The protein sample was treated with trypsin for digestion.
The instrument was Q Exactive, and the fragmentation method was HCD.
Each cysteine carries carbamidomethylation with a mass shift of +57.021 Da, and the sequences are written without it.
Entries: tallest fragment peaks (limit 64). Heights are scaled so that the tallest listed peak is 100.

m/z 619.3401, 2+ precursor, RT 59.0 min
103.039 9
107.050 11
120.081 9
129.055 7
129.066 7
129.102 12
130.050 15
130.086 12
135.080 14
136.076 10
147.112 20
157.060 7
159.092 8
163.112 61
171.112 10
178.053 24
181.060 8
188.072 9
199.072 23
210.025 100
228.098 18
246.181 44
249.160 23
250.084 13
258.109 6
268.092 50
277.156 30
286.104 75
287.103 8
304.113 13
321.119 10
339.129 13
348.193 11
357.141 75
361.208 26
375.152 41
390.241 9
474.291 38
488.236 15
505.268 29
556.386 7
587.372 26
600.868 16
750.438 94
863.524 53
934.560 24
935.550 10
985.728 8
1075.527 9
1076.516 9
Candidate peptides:
- [Acetyl]-SSSAIYILDVK | 99%
Modified residues: acetylation on the N-terminus
Chemical formula: C56H92N12O19
Calculated monoisotopic mass: 1236.6602 Da
Error: +4.4 ppm
Explained intensity: 61%
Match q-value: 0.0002
Residues the ladder does not order: none
Marked peaks: 147.112 = y1; 246.181 = y2; 361.208 = y3; 474.291 = y4; 587.372 = y5; 750.438 = y6; 863.524 = y7; 934.560 = y8; 130.050 = b1; 304.113 = b3; 375.152 = b4; 488.236 = b5; 129.102 = y1-H2O; 130.086 = y1-NH3; 199.072 = b2-H2O; 286.104 = b3-H2O; 357.141 = b4-H2O; 249.160 = int(IY-CO); 277.156 = int(IY); 348.193 = int(AIY); 390.241 = int(IYI); 505.268 = int(YILD); 136.076 = imm(Y)